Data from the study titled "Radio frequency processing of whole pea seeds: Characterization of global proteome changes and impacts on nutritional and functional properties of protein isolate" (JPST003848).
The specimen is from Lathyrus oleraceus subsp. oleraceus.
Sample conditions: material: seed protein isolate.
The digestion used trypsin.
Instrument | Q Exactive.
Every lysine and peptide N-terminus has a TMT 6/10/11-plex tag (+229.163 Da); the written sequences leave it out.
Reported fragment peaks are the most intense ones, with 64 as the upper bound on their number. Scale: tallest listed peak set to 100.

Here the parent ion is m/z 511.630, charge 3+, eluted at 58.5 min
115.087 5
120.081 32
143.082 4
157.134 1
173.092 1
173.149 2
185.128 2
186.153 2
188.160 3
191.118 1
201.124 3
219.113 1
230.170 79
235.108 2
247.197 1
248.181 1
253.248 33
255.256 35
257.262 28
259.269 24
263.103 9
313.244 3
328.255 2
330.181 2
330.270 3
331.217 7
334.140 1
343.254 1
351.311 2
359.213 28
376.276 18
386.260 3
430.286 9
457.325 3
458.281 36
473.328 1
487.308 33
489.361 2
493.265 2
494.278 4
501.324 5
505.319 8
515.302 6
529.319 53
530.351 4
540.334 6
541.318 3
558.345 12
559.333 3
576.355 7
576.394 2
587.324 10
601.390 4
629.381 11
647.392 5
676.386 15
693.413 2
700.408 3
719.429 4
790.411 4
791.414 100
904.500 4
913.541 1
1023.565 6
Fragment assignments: none made
Top hit: not identified